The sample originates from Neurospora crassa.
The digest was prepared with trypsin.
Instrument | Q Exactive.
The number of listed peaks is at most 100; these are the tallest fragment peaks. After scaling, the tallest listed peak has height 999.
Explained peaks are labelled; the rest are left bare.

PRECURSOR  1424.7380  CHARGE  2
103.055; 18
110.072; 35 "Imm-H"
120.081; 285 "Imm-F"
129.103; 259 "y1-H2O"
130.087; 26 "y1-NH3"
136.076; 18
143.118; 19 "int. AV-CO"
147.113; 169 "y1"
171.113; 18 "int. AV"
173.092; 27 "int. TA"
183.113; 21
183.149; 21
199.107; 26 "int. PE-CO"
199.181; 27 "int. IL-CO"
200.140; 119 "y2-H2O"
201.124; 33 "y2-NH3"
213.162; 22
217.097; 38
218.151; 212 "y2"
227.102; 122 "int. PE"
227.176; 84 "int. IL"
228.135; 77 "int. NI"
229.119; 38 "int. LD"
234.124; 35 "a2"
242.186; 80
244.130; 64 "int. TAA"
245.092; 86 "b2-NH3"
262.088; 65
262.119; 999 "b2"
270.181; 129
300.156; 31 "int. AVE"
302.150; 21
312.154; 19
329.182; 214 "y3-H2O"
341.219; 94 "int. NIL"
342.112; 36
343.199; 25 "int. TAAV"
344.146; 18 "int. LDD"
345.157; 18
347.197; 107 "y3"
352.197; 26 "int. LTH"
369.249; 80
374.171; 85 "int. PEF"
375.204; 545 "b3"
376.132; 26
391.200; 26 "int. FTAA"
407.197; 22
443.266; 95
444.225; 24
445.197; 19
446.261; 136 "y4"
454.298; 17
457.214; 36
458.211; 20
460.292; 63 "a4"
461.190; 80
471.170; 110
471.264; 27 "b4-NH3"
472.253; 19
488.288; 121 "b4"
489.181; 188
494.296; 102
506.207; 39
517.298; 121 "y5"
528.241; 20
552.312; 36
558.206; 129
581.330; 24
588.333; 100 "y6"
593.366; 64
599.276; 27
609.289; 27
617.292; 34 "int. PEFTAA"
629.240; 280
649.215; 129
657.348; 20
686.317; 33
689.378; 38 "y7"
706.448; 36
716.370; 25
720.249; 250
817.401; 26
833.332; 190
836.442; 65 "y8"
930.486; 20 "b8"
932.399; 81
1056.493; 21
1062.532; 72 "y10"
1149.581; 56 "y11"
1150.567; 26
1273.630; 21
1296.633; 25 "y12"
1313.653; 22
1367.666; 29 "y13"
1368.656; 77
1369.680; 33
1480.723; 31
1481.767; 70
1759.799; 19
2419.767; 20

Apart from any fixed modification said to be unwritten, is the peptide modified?
Modifications to report: none.

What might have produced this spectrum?
FNILLDDVSLTHLAFSPEFTAAVEAK (prob. 0.99)